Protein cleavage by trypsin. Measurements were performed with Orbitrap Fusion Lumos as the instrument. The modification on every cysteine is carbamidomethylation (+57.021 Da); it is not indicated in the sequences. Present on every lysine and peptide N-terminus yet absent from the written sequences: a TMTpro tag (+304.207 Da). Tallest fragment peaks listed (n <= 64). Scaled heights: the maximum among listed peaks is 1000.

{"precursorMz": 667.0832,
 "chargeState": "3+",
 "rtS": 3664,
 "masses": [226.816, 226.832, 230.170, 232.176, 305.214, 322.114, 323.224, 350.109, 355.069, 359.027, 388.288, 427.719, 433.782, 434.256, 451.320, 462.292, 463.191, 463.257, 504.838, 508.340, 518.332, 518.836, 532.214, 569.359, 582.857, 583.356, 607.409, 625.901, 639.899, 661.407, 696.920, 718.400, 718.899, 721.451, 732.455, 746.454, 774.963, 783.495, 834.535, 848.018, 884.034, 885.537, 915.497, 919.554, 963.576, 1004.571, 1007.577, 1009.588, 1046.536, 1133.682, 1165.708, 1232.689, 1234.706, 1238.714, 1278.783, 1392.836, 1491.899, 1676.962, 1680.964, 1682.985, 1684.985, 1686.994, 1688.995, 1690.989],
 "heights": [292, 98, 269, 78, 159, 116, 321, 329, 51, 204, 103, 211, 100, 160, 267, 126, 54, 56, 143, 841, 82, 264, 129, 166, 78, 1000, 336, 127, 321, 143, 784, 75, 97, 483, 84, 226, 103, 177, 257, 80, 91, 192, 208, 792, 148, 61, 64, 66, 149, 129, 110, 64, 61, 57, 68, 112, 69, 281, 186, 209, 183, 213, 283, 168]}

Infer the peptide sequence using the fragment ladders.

Precursor neutral mass is 1998.228 Da (m/z 667.0832, charge state 3+).

Start at 19.018 (water plus a proton) and follow the y series from the C-terminus:
y1 451.320: +432.302 = K(+304.21)
y2 508.340: +57.020 = G
y3 607.409: +99.069 = V
y4 721.451: +114.042 = N
y5 834.535: +113.084 = L/I
y6 963.576: +129.041 = E
y8 1133.682: +170.106 = possibly A + V, or G + L/I (order not shown)
Subtracting the last y ion from MH+: 865.55 = possibly E + K(+304.21), after taking off the terminal +304.21 (order not shown)

b-ion ladder, read starting at the N-terminus, from a single proton (1.007):
b1 434.256: +433.249 = E with the terminal +304.21
b? 1165.708: +731.452 = a gap that this step does not resolve
b? 1278.783: +113.075 = L/I
b? 1392.836: +114.053 = N
b? 1491.899: +99.063 = V
MH+ less water exceeds the last b ion by 489.33, corresponding to possibly G + K(+304.21) (order not shown)

b 434.256 plus y 1133.682 differs from the neutral mass plus two protons by 432.30 = K(+304.21)

These steps get as far as EK[gap 170.106]ELNVGK, leaving the gaps open. Each L may be isoleucine.

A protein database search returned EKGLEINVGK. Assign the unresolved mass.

The gap of 170.106 is GL, calculated 170.106.
Calculated mass 1998.230 Da; observed 1998.228 Da.

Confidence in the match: very high, 99%
Labelled peaks: tag ion at 305.214 | b2++ at 433.782 | b1 at 434.256 | y1 at 451.320 | b3++ at 462.292 | y2 at 508.340 | b4++ at 518.836 | b5++ at 583.356 | y3 at 607.409 | b6++ at 639.899 | precursor-NH3+++ at 661.407 | b7++ at 696.920 | y4 at 721.451 | internal-KGLE at 732.455 | b8++ at 746.454 | b9++ at 774.963 | y9++ at 783.495 | y5 at 834.535 | y6 at 963.576 | y8 at 1133.682 | b5 at 1165.708 | b6 at 1278.783 | b7 at 1392.836 | b8 at 1491.899